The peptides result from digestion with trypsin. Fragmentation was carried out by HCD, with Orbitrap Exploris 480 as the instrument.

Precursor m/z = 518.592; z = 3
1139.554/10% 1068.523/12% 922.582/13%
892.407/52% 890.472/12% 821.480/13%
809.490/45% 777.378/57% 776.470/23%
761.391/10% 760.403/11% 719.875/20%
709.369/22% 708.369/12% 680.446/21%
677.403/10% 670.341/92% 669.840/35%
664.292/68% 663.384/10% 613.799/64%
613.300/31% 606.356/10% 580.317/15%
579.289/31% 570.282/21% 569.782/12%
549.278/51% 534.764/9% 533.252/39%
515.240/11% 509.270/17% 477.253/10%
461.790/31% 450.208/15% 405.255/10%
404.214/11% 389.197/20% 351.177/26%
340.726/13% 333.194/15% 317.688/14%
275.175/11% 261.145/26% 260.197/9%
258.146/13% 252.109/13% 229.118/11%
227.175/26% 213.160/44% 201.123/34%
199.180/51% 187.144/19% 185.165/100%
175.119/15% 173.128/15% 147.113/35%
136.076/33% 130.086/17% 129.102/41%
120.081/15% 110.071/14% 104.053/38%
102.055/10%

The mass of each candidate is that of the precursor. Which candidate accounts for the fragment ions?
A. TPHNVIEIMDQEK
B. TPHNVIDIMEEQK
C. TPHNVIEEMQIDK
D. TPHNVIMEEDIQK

The peptide is TPHNVIDIMEEQK (B). How many b and y ions does each candidate match? 5 for A, 11 for B, 4 for C and 5 for D.

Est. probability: 99%
Assignments:
E immonium	102.06
M immonium	104.05
H immonium	110.07
y1-18	129.10
y1-17	130.09
y1	147.11
y2-17	258.15
y2	275.18
internal HNV	351.18
b7^2+	389.20
y3	404.21
b4	450.21
y4-18	515.24
y4	533.25
b5	549.28
y5	664.29
b7	777.38
b8	890.47
y7	892.41
Another precursor seems to contribute: IIEHLAVLK (2+, m/z 518.33): b2 227.18, y2 260.20, b5 606.36, y6 680.45, b7 776.47, y7 809.49